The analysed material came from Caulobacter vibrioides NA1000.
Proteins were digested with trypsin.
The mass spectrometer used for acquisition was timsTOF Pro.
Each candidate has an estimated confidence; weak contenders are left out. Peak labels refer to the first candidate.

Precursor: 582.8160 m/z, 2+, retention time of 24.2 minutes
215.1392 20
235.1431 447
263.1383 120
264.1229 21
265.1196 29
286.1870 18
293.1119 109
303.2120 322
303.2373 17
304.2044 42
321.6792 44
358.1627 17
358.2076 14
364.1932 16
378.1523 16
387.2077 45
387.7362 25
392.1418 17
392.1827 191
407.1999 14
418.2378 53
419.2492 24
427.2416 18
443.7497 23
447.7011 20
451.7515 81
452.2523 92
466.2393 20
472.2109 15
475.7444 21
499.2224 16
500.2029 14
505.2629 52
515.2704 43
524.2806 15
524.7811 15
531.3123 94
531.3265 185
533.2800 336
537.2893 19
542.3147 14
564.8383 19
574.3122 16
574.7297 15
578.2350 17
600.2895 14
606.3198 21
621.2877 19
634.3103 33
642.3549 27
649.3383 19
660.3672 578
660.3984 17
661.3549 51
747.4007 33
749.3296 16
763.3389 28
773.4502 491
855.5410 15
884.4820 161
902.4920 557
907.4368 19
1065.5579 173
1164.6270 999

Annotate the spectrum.
303.2120,y2 +KR
418.2378,y3 +D
531.3265,y4 +I
660.3672,y5 +E
773.4502,y6 +I
902.4920,y7 +E
451.7515,y7 2+
1065.5579,y8 +Y
533.2800,y8 2+
263.1383,b2 +VY
392.1827,b3 +E
505.2629,b4 +I
634.3103,b5 +E
747.4007,b6 +I
286.1870,y2-NH3
642.3549,y5-H2O
321.6792,y5-H2O 2+
884.4820,y7-H2O
524.2806,y8-H2O 2+
235.1431,a2
364.1932,a3
574.3122,precursor-NH3 2+
1164.6270,precursor
265.1196,internal YE-CO
293.1119,internal YE
358.1627,internal EID
452.2523,y7 2+ 13C
524.7811,y8-H2O 2+ 13C

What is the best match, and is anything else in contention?
VYEIEIDKR
Match confidence: 0.99

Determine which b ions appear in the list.
b2, b3, b4, b5 and b6.